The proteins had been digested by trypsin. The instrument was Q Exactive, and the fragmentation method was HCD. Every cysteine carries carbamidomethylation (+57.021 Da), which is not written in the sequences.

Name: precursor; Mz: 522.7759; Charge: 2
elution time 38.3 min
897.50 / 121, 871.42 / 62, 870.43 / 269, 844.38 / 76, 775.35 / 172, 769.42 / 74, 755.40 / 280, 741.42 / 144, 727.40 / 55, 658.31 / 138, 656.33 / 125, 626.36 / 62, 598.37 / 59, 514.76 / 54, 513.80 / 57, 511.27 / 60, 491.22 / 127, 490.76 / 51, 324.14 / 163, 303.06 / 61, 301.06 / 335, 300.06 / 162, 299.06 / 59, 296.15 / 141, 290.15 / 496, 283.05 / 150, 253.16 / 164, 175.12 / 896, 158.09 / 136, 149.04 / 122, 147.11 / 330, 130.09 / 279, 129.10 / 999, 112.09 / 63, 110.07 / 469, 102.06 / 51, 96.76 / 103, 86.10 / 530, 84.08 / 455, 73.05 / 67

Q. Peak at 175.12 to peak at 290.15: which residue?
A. The gap is 115.03, which matches aspartate (D), residue mass 115.03.

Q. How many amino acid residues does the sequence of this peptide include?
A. Residue count: 8.

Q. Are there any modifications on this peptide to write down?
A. No reportable modification.

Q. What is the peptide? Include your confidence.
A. LREQVEDR [very strong]

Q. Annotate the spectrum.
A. immonium L/I = 86.10, immonium E = 102.06, immonium R-NH3 = 112.09, y1-NH3 = 158.09, y1 = 175.12, b2-NH3 = 253.16, y2 = 290.15, a5 = 598.37, b5 = 626.36, b6 = 755.40, y6 = 775.35, b7 = 870.43